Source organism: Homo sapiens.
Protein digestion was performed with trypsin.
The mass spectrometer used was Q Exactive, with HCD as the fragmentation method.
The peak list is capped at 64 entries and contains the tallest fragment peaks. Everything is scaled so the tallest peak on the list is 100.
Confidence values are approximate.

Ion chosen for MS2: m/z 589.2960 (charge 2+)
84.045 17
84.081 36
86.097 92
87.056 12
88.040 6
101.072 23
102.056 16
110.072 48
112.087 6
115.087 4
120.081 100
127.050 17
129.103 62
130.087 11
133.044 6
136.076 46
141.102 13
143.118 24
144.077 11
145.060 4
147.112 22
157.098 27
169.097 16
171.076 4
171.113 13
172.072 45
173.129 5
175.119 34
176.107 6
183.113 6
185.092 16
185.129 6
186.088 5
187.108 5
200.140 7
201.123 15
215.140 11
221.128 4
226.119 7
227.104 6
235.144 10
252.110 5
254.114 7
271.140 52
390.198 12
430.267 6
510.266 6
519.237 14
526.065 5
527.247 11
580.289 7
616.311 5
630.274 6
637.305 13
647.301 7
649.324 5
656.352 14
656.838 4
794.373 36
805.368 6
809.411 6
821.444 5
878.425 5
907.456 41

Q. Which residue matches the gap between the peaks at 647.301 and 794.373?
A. The separation is 147.072, consistent with phenylalanine (F) at residue mass 147.068.

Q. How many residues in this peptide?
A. Residues: 11.

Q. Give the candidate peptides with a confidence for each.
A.
1. NGVIFQEGGEK (very high)

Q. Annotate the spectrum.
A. immonium E-H2O at 84.045 | immonium K-NH3 at 84.081 | immonium L/I at 86.097 | a1 at 87.056 | immonium Q at 101.072 | immonium E at 102.056 | immonium F at 120.081 | y1-H2O at 129.103 | y1-NH3 at 130.087 | a2 at 144.077 | y1 at 147.112 | int GV at 157.098 | b2 at 172.072 | b3-NH3 at 254.114 | b3 at 271.140 | y4 at 390.198 | y5 at 519.237 | precursor-H2O²⁺ at 580.289 | y6-NH3 at 630.274 | y6 at 647.301 | y7 at 794.373 | y8 at 907.456

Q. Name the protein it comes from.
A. THO complex subunit 2 (THOC2, Q8NI27), residues 751 to 761.

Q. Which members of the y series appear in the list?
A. y1, y4, y5, y6, y7 and y8.